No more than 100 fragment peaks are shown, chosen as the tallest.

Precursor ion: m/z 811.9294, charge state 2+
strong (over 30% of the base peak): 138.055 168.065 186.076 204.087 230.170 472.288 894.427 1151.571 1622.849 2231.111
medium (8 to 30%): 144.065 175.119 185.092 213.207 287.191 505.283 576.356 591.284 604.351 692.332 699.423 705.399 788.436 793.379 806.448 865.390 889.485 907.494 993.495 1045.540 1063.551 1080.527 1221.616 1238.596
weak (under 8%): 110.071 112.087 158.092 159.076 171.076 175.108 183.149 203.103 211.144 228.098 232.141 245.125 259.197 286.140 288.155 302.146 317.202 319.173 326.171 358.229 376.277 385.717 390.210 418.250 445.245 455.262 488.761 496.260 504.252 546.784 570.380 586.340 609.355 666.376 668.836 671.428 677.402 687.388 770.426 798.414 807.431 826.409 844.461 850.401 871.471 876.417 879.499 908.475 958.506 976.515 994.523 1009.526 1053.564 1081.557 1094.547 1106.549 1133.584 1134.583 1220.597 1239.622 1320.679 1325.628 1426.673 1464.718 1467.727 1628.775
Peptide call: (+229.16)-GPPQGC(+57.02)PLDPLSR, almost certain
Calculated monoisotopic mass: 1621.8449 Da | Precursor mass error: -0.4 ppm | Share of listed intensity explained: 25% | Backbone bonds with an ion: 7 of 12 | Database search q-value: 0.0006 | Species: Homo sapiens | Order not shown by the fragments: P3-Q4, P7-D9, P10-S12
Peak labels: 112.087 = imm(R-NH3); 158.092 = y1-NH3; 175.119 = y1; 230.170 = cleaved tag; 245.125 = y2-NH3; 259.197 = a1; 287.191 = b1; 455.262 = y4-NH3; 472.288 = y4; 609.355 = b4; 666.376 = b5; 668.836 = y12(2+); 798.414 = a6; 826.409 = b6; 1151.571 = b9; 1221.616 = y11-H2O; 1239.622 = y11; 1622.849 = precursor

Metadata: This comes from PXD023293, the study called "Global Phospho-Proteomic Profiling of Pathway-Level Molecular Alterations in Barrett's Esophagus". The specimen is from Homo sapiens. Sample details: material: esophageal biopsy; multiplexed: Barrett's esophagus, paired adjacent normal and non-Barrett's control biopsies. Proteins were subjected to digestion with trypsin. Instrument of acquisition: Q Exactive HF-X. Where isotope peaks gave a fragment's charge, it was converted to its singly charged m/z.